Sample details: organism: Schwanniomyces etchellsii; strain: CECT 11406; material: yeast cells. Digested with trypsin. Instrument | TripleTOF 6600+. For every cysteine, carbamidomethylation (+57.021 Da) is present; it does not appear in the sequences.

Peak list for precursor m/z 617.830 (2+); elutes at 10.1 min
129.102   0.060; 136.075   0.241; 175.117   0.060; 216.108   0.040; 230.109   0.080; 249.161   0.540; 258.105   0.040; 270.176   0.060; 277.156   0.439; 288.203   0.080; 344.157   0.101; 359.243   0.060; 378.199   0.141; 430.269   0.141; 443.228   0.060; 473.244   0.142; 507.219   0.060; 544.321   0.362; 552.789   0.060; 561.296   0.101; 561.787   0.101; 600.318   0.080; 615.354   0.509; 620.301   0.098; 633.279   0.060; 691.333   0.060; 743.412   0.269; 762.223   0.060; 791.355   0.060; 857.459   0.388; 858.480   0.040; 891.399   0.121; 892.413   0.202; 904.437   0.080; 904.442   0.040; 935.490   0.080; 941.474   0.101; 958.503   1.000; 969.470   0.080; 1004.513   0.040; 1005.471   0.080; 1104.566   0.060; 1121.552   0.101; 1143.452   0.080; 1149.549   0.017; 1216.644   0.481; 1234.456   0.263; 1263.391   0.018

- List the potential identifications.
  IYTNQANAAIR
Assignment confidence: secure
Other candidates: none in contention

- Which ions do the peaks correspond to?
  136.075  immonium Y
175.117  y1
249.161  a2
277.156  b2
288.203  y2
344.157  internal-TNQ
359.243  y3
378.199  b3
430.269  y4
507.219  internal-YTNQ
544.321  y5
561.296  y10^2
615.354  y6
620.301  b5
691.333  b6
743.412  y7
857.459  y8
941.474  y9-NH3
958.503  y9
1121.552  y10

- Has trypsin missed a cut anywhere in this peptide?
  Zero.

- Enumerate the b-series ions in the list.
  b2, b3, b5 and b6.